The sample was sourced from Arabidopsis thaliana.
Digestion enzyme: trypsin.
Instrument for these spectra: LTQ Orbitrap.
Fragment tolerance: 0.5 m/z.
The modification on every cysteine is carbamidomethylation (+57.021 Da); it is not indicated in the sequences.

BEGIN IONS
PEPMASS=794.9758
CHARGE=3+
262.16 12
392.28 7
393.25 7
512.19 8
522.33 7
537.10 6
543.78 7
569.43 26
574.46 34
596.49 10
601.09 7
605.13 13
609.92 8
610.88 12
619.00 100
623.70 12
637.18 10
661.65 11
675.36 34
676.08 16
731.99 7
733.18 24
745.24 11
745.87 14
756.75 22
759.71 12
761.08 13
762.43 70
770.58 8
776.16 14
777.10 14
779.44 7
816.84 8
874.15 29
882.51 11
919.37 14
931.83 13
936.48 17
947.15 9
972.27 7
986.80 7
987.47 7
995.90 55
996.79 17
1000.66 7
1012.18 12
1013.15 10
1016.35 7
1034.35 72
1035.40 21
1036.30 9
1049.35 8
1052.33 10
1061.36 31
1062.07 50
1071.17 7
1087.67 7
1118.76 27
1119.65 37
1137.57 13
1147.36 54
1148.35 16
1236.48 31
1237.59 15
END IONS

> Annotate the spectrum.
262.16 y(2) +DK, 393.25 y(3) +M, 522.33 y(4) +E, 637.18 y(5) +D, 919.37 y(7) +S[+79.9663]D, 1034.35 y(8) +D, 1147.36 y(9) +I, 574.46 y(9)(2+), 623.70 y(10)(2+) +V, 745.24 y(12)(2+) +EN, 512.19 b(8)(2+), 1137.57 b(9) +N, 569.43 b(9)(2+), 1236.48 b(10) +V, 619.00 b(10)(2+), 675.36 b(11)(2+) +I, 733.18 b(12)(2+) +D, 874.15 b(14)(2+) +S[+79.9663]D, 931.83 b(15)(2+) +D, 995.90 b(16)(2+) +E, 1061.36 b(17)(2+) +M, 1118.76 b(18)(2+) +D, 1016.35 y(8)-H2O, 1049.35 y(9)-H3PO4, 609.92 b(10)-H2O(2+), 882.51 b(15)-H3PO4(2+), 947.15 b(16)-H3PO4(2+), 986.80 b(16)-H2O(2+), 762.43 prec-H3PO4(3+), 1035.40 y(8) M+1, 1148.35 y(9) M+1, 1237.59 b(10) M+1

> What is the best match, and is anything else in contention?
1. AHPYYDFENVIDS[+79.9663]DDEMDK: 99%

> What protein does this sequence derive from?
Serine/threonine-protein phosphatase 7 (PP7, Q9FN02), residues 383 to 401.

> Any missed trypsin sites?
None present.

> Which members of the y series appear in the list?
y2, y3, y4, y5, y7, y8, y9, y10 and y12.

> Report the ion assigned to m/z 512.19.
m/z 512.19 corresponds to b(8)(2+), i.e. the first 8 residues (AHPYYDFE), charge 2+.